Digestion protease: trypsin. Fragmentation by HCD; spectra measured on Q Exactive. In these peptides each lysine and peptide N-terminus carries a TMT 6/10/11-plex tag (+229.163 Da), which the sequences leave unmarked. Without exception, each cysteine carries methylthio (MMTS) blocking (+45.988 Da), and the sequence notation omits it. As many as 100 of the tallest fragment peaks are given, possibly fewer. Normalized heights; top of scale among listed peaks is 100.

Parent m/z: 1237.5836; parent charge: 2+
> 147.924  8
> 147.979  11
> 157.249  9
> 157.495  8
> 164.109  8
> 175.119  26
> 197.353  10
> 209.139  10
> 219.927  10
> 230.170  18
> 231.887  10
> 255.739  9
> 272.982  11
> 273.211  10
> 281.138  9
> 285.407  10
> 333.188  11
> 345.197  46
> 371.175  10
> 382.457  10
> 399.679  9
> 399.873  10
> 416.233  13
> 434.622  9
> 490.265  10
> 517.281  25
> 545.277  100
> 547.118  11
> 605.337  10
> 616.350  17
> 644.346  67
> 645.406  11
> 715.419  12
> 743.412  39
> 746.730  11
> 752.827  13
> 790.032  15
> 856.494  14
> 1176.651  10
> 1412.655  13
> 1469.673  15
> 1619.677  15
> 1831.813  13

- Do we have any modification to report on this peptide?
  None to report.

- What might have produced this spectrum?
  DAEVVLCGGTESMSQSPYAVR
Probability: 99%
Next best: n/a

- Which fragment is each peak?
  175.119 y1; 230.170 tag ion; 345.197 b1; 416.233 b2; 517.281 a3; 545.277 b3; 605.337 y5; 616.350 a4; 644.346 b4; 715.419 a5; 743.412 b5; 856.494 b6; 1412.655 y13; 1469.673 y14